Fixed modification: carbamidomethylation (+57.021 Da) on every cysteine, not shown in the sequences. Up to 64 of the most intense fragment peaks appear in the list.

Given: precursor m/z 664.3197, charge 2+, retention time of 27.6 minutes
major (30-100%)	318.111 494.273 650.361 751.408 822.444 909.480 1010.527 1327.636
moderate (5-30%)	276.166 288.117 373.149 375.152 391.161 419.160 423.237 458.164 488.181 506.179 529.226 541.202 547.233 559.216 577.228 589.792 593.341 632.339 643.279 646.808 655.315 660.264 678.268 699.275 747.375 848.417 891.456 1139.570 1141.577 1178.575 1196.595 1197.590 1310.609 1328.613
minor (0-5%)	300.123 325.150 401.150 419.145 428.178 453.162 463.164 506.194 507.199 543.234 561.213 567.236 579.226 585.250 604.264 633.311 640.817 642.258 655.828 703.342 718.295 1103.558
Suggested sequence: MGETSATGVAFTR [firm]
Modifications: none | Chemical formula: C55H90N16O20S | Explained intensity: 76% | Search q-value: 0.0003 | Precursor neutral mass: 1326.625 Da | Specificity: one end was not made by the enzyme | Order not shown by the fragments: T12-R13
Peak labels: y2 at 276.166 | int. GET at 288.117 | b3 at 318.111 | int. GETS at 375.152 | b4-H2O at 401.150 | b4 at 419.160 | y3 at 423.237 | b5-H2O at 488.181 | y4 at 494.273 | b5 at 506.194 | b6-H2O at 559.216 | b6 at 577.228 | y12-H2O++ at 589.792 | y5 at 593.341 | y6 at 650.361 | precursor-H2O++ at 655.315 | b7-H2O at 660.264 | b7 at 678.268 | y7 at 751.408 | y8 at 822.444 | y9 at 909.480 | y10 at 1010.527 | y11 at 1139.570 | y12-H2O at 1178.575 | y12 at 1196.595 | y12 iso1 at 1197.590 | precursor at 1327.636

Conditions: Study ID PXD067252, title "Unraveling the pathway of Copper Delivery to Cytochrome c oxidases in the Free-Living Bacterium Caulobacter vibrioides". This sample is of Caulobacter vibrioides NA1000 origin. Recorded for this sample: strain: NA1000; material: whole cells. Enzyme: trypsin. Instrument used: timsTOF Pro.